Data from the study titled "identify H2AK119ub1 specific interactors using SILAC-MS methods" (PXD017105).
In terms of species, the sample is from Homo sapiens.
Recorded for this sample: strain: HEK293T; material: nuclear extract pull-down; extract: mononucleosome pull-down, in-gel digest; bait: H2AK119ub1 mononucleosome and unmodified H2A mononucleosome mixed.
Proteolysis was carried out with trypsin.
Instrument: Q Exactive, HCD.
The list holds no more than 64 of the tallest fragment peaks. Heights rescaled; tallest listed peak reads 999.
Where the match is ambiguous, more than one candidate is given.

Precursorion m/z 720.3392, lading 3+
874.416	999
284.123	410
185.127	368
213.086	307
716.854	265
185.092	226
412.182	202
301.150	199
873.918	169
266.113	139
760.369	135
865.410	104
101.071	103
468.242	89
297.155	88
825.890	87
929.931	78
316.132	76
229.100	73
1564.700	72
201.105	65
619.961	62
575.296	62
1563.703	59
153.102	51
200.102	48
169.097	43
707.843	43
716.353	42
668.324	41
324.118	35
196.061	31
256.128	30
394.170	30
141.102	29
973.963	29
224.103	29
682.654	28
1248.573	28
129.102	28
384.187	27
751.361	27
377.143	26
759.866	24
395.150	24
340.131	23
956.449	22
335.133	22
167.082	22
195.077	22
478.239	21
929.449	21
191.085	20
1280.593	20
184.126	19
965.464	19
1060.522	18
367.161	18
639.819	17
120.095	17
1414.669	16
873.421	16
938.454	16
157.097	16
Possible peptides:
- DPAQPMSPGEATQSGAR(+10)PADR(+10) (secure, 99%)
Chemical formula: C74[13C]12H139N21[15N]8O33S
Mass error: -0.9 ppm
Cleavages seen: 11 of 20
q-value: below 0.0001
Source protein: Myb-binding protein 1A (MYBBP1A, Q9BQG0)
Protein positions: 5-25
Organism: Homo sapiens
Order not fixed by the main ion series: D1-P2, A11-R17, P18-D20
Assigned peaks:
mz,ion
101.071,immonium Q
141.102,internal PA-CO
169.097,internal PA
185.092,a2+
185.127,y1+
195.077,b2-H2O+
200.102,internal AQ
201.105,internal PM-CO
213.086,b2+
229.100,internal PM
256.128,a3+
266.113,b3-H2O+
284.123,b3+
297.155,internal PAQ
301.150,internal ATQ
316.132,internal PMS
384.187,a4+
394.170,b4-H2O+
412.182,b4+
468.242,y4+
575.296,y11++
639.819,y12++
668.324,y13++
707.843,y14-H2O++
716.854,y14++
751.361,y15-H2O++
760.369,y15++
825.890,y16++
865.410,y17-H2O++
874.416,y17++
929.931,y18-NH3++
938.454,y18++
973.963,y19++